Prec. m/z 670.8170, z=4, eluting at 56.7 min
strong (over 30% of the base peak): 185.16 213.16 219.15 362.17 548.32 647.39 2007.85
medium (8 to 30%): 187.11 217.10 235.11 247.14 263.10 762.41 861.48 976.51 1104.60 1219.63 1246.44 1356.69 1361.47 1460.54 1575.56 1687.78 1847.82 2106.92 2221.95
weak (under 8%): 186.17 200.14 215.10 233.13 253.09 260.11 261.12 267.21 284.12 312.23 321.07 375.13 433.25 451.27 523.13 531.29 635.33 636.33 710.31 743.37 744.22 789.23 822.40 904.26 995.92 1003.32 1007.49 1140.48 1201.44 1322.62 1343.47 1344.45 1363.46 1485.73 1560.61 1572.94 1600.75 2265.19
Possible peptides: {"VLVFDVC(+57.02)C(+57.02)SDEHDKDVDVPYIR": "99%"}
PTMs: carbamidomethylation on C7 and carbamidomethylation on C8 | Calculated monoisotopic mass: 2679.2309 Da | Precursor mass error: +3.0 ppm | Explained intensity: 81% | Backbone bonds with an ion: 18 of 21 | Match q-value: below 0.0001 | Protein match: E1 ubiquitin-activating enzyme (A0A3Q0KRK3) | Location: 1029-1050 | Organism: Schistosoma mansoni | Measured neutral mass: 2679.239 Da | Stretches of unproven order: V1-L2, Y20-R22
Peak labels: 451.27 (y3); 548.32 (y4); 647.39 (y5); 762.41 (y6); 861.48 (y7); 976.51 (y8); 1104.60 (y9); 1219.63 (y10); 1356.69 (y11); 1485.73 (y12); 743.37 (y12^2); 1600.75 (y13); 1687.78 (y14); 1847.82 (y15); 2007.85 (y16); 2106.92 (y17); 2221.95 (y18); 213.16 (b2); 312.23 (b3); 531.29 (y4-NH3); 995.92 (y16-NH3^2); 187.11 (internal-DV-CO); 215.10 (internal-DV); 219.15 (internal-VF-CO); 233.13 (internal-PY-CO); 235.11 (internal-FD-CO); 247.14 (internal-VF); 253.09 (internal-HD); 260.11 (internal-VC(+57.02)); 261.12 (internal-PY); 263.10 (internal-FD); 321.07 (internal-C(+57.02)C(+57.02)); 362.17 (internal-VFD); 375.13 (internal-DVC(+57.02)); 523.13 (internal-C(+57.02)C(+57.02)SD)

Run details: The sample under study is from Schistosoma mansoni. The sample: material: esophageal fragment; time: adult, 45 days after mouse infection. Digestion enzyme: trypsin.